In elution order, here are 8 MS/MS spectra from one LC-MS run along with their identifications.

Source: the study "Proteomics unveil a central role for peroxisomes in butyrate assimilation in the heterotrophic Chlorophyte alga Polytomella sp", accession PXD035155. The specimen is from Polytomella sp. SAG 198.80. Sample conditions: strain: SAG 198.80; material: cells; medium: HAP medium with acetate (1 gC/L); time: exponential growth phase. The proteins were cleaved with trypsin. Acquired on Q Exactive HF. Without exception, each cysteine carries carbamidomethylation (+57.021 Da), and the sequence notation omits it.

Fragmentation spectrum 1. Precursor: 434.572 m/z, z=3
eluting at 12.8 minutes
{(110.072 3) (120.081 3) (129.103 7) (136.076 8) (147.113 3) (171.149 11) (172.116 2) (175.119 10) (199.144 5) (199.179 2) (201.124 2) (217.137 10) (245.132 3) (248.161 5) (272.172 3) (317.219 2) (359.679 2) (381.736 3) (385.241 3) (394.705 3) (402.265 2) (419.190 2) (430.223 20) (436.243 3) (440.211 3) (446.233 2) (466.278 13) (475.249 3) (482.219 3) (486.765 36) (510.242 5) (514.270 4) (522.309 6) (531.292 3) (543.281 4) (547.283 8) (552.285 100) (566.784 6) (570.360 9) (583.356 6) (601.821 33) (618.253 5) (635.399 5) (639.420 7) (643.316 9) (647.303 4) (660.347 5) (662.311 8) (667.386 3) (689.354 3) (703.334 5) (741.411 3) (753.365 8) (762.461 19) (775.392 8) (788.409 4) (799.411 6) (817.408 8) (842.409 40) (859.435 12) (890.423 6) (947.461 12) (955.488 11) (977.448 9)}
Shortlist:
- VVMLAQEEARR - 0.99
Explained intensity: 57%
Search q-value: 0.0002
Assignments:
| m/z | ion |
|---|---|
| 171.15 | a2 |
| 175.12 | y1 |
| 199.14 | b2 |
| 217.14 | int(ML-CO) |
| 245.13 | int(ML) |
| 394.71 | y6++ |
| 430.22 | y7++ |
| 486.77 | y8++ |
| 514.27 | y4-NH3 |
| 543.28 | y9-H2O++ |
| 552.29 | y9++ |
| 601.82 | y10++ |
| 643.32 | y5-NH3 |
| 660.35 | y5 |
| 788.41 | y6 |
| 842.41 | y7-NH3 |
| 859.44 | y7 |
| 955.49 | y8-NH3 |

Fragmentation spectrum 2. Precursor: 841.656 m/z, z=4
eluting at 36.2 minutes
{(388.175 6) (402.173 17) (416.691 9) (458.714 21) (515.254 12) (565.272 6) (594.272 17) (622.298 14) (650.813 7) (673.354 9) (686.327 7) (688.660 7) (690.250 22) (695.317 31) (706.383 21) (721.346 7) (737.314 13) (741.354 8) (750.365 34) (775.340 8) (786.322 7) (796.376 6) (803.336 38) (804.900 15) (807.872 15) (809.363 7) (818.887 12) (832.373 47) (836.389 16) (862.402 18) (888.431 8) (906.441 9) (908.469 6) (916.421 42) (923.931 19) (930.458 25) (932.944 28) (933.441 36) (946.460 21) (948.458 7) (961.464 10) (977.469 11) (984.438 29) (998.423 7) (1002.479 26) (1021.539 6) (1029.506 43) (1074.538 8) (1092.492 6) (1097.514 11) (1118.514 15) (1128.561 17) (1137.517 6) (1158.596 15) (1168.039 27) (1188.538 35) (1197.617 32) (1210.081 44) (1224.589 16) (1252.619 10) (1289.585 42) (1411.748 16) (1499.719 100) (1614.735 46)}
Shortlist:
- ANHDDHLIIVGDAAGHIDPLTGEGIHTAMMGGK - 0.99
Explained intensity: 72%
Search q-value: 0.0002
Assignments:
| m/z | ion |
|---|---|
| 402.17 | b7++ |
| 416.69 | y8++ |
| 458.71 | b8++ |
| 515.25 | b9++ |
| 594.27 | y6 |
| 622.30 | b18+++ |
| 650.81 | b12++ |
| 686.33 | b13++ |
| 688.66 | y21+++ |
| 690.25 | b6 |
| 695.32 | y7 |
| 741.35 | b15-H2O++ |
| 750.37 | b15++ |
| 775.34 | a7 |
| 786.32 | b7-NH3 |
| 803.34 | b7 |
| 807.87 | y16++ |
| 818.89 | b16++ |
| 832.37 | y8 |
| 888.43 | a8 |
| 916.42 | b8 |
| 923.93 | b18-H2O++ |
| 932.94 | b18++ |
| 933.44 | b18++ isotope |
| 961.46 | y19++ |
| 1002.48 | y10 |
| 1029.51 | b9 |
| 1118.51 | y23++ |
| 1128.56 | b10 |
| 1168.04 | y24++ |
| 1188.54 | y12 |
| 1210.08 | b24++ |
| 1224.59 | y25++ |
| 1289.59 | y13 |
| 1499.72 | b15 |
| 1614.74 | y16 |

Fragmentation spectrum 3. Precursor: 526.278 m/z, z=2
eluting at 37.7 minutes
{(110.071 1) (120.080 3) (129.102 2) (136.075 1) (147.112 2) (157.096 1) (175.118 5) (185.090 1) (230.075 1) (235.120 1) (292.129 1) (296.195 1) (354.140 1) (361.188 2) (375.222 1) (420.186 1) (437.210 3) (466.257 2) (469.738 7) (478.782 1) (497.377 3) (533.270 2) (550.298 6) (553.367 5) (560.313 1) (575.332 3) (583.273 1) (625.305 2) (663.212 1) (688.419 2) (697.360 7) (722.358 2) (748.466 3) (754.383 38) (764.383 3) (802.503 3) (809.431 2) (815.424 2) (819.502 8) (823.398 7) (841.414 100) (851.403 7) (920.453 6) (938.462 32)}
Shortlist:
- IPSGFLFDR - 0.99
Explained intensity: 77%
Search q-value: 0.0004
Assignments:
| m/z | ion |
|---|---|
| 120.08 | immonium F |
| 157.10 | int(PS-CO) |
| 175.12 | y1 |
| 185.09 | int(PS) |
| 292.13 | int(SGF) |
| 420.19 | y3-NH3 |
| 437.21 | y3 |
| 469.74 | y8++ |
| 533.27 | y4-NH3 |
| 550.30 | y4 |
| 697.36 | y5 |
| 754.38 | y6 |
| 823.40 | y7-H2O |
| 841.41 | y7 |
| 920.45 | y8-H2O |
| 938.46 | y8 |

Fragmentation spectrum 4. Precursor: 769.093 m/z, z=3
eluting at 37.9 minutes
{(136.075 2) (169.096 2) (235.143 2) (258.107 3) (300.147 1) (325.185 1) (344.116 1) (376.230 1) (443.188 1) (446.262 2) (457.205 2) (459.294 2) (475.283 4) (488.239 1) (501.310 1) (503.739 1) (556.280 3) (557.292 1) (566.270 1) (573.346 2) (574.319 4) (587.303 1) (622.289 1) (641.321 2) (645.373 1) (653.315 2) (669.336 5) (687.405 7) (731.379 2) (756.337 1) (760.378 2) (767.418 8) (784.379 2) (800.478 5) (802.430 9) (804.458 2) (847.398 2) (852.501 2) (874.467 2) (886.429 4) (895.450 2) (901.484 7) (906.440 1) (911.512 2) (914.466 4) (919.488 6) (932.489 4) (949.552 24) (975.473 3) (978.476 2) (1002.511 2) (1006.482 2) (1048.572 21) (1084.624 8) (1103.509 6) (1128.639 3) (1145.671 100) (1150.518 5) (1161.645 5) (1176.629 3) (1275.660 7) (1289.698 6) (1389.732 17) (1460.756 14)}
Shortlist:
- VYQTLVDNNIPVPTHIIVNR - 0.90
Explained intensity: 42%
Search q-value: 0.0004
Assignments:
| m/z | ion |
|---|---|
| 136.08 | immonium Y |
| 235.14 | a2 |
| 325.19 | int(NIP) |
| 344.12 | int(DNN) |
| 376.23 | y6++ |
| 443.19 | int(VDNN) |
| 457.21 | int(DNNI) |
| 475.28 | y8++ |
| 501.31 | y4 |
| 573.35 | y10++ |
| 852.50 | y7 |
| 949.55 | y8 |
| 1128.64 | y10-NH3 |
| 1145.67 | y10 |

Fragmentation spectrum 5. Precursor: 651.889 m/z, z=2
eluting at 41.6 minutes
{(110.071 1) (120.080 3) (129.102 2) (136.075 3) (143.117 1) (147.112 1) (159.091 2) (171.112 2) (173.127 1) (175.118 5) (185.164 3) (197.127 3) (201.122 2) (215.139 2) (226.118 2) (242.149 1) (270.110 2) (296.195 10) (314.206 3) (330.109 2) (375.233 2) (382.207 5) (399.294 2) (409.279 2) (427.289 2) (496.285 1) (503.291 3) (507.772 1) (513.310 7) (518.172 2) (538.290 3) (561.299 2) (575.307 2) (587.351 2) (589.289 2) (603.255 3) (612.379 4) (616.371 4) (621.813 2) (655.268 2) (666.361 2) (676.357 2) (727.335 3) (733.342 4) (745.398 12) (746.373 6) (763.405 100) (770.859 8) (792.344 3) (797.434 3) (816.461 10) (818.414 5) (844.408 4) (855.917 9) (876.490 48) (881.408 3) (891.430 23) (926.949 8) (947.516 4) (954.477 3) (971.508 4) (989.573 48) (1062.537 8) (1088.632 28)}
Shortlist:
- LTVILPQSLYR - 0.99
Explained intensity: 64%
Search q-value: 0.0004
Assignments:
| m/z | ion |
|---|---|
| 136.08 | immonium Y |
| 173.13 | int(TV-CO) |
| 175.12 | y1 |
| 197.13 | b2-H2O |
| 201.12 | int(TV) |
| 215.14 | b2 |
| 226.12 | int(PQ) |
| 296.20 | b3-H2O |
| 314.21 | b3 |
| 382.21 | y6++ |
| 399.29 | a4 |
| 409.28 | b4-H2O |
| 427.29 | b4 |
| 538.29 | y4 |
| 666.36 | y5 |
| 745.40 | y6-H2O |
| 746.37 | y6-NH3 |
| 763.41 | y6 |
| 876.49 | y7 |
| 989.57 | y8 |
| 1088.63 | y9 |

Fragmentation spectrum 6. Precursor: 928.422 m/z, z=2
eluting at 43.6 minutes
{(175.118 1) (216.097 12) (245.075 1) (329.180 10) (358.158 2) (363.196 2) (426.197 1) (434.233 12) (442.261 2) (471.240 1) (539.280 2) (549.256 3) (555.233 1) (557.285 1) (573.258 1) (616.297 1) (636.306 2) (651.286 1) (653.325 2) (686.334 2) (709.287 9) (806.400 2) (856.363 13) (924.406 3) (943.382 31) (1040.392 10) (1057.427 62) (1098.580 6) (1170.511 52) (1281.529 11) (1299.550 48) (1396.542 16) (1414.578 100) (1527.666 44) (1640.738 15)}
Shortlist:
- SQLLDELNSFCDASTR - 0.99
Explained intensity: 92%
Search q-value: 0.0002
Assignments:
| m/z | ion |
|---|---|
| 175.12 | y1 |
| 216.10 | b2 |
| 245.08 | int(DE) |
| 329.18 | b3 |
| 358.16 | int(LDE) |
| 363.20 | y3 |
| 434.23 | y4 |
| 442.26 | b4 |
| 471.24 | int(LLDE) |
| 539.28 | b5-H2O |
| 549.26 | y5 |
| 557.29 | b5 |
| 686.33 | b6 |
| 709.29 | y6 |
| 856.36 | y7 |
| 943.38 | y8 |
| 1040.39 | y9-NH3 |
| 1057.43 | y9 |
| 1170.51 | y10 |
| 1281.53 | y11-H2O |
| 1299.55 | y11 |
| 1414.58 | y12 |
| 1527.67 | y13 |
| 1640.74 | y14 |

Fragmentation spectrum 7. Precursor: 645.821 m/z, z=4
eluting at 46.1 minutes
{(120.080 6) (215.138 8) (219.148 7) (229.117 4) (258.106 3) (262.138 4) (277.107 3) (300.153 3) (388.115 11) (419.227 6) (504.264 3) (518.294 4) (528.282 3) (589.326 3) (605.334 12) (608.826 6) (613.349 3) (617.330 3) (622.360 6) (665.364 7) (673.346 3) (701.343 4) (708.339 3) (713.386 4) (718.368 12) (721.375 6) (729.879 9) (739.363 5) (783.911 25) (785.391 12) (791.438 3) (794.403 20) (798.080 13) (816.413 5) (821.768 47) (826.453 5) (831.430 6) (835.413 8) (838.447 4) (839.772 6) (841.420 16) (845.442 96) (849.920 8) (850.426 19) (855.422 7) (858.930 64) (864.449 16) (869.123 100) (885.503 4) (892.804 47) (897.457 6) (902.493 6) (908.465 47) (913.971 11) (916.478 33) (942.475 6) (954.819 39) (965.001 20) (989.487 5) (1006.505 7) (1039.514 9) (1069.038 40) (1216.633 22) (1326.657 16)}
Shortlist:
- VFEEM(ox)LVEEEIAKDRELLEDK - 0.90
Explained intensity: 29%
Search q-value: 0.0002
Assignments:
| m/z | ion |
|---|---|
| 120.08 | immonium F |
| 219.15 | a2 |
| 262.14 | y2 |
| 504.26 | y4 |
| 608.83 | y10++ |
| 665.36 | y11++ |
| 701.34 | b6-CH4SO |
| 721.38 | y12-NH3++ |
| 729.88 | y12++ |
| 785.39 | y13-H2O++ |
| 794.40 | y13++ |
| 849.92 | y14-H2O++ |
| 850.43 | y14-NH3++ |
| 858.93 | y14++ |
| 902.49 | y7 |
| 908.47 | y15++ |
| 965.00 | y16++ |
| 1216.63 | y10 |

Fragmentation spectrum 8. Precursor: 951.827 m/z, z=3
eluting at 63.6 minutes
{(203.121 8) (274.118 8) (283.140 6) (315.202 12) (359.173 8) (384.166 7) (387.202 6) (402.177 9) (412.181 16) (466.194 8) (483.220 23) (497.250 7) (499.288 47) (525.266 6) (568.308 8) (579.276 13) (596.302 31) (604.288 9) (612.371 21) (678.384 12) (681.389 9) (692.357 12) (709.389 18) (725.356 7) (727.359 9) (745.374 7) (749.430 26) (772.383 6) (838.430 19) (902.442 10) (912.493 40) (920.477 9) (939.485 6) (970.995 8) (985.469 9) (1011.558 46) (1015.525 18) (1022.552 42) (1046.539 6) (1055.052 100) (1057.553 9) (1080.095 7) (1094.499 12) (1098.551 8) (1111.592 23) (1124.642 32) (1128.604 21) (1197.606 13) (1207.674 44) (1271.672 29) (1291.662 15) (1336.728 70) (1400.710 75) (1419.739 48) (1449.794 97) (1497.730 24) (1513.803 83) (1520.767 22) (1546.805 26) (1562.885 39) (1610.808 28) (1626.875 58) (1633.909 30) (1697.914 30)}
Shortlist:
- VMQSWLPANEALLEM(ox)IVYHLPSPAK - 0.99
Explained intensity: 62%
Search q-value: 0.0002
Assignments:
| m/z | ion |
|---|---|
| 203.12 | a2 |
| 274.12 | int(SW) |
| 283.14 | int(PAN) |
| 315.20 | y3 |
| 359.17 | b3 |
| 384.17 | int(QSW-H2O) |
| 387.20 | int(SWL) |
| 402.18 | int(QSW) |
| 412.18 | int(PANE) |
| 483.22 | int(PANEA) |
| 499.29 | y5 |
| 596.30 | int(PANEAL) |
| 612.37 | y6 |
| 692.36 | y12-NH3++ |
| 727.36 | b6-H2O |
| 745.37 | b6 |
| 749.43 | y7 |
| 912.49 | y8 |
| 971.00 | y17++ |
| 1011.56 | y9 |
| 1046.54 | y19-NH3++ |
| 1055.05 | y19++ |
| 1111.59 | y20++ |
| 1124.64 | y10 |
| 1207.67 | y11-CH4SO |
| 1271.67 | y11 |
| 1336.73 | y12-CH4SO |
| 1400.71 | y12 |
| 1513.80 | y13 |
| 1562.89 | y14-CH4SO |
| 1626.88 | y14 |
| 1697.91 | y15 |